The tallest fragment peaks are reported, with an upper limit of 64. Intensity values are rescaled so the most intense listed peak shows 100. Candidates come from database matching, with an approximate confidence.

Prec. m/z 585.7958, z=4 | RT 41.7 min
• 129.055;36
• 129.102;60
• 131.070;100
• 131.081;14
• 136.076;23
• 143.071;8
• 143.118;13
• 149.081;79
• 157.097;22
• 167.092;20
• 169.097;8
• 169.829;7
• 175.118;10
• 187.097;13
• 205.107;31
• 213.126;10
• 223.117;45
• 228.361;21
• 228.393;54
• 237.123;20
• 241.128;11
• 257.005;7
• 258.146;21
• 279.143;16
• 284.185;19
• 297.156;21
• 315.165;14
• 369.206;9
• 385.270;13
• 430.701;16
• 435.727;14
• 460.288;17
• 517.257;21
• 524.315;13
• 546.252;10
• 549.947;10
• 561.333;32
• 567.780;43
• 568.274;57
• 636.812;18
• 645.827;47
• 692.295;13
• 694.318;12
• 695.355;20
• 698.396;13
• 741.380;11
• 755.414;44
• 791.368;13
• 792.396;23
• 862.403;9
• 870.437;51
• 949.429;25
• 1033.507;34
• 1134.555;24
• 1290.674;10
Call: KYSQGN(+0.98)VTAVGVTYDGHTALTR at M+1 (65%); else KYSQ(+0.98)GNVTAVGVTYDGHTALTR at M+1 (20%)
Precursor neutral mass: 2339.154 Da (M+1 peak)
Annotated peaks (best match): immonium Y at 136.076, y1+ at 175.118, int(GVT) at 258.146, y7-H2O++ at 369.206, y8++ at 435.727, y4+ at 460.288, y9++ at 517.257, y5+ at 561.333, y10++ at 567.780, y12++ at 645.827, y13++ at 695.355, y6+ at 698.396, y7+ at 755.414, b8-NH3+ at 862.403, y8+ at 870.437, y9+ at 1033.507, y10+ at 1134.555

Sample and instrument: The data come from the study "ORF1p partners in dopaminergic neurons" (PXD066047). Digestion enzyme: trypsin. Acquisition: HCD on Orbitrap Exploris 480.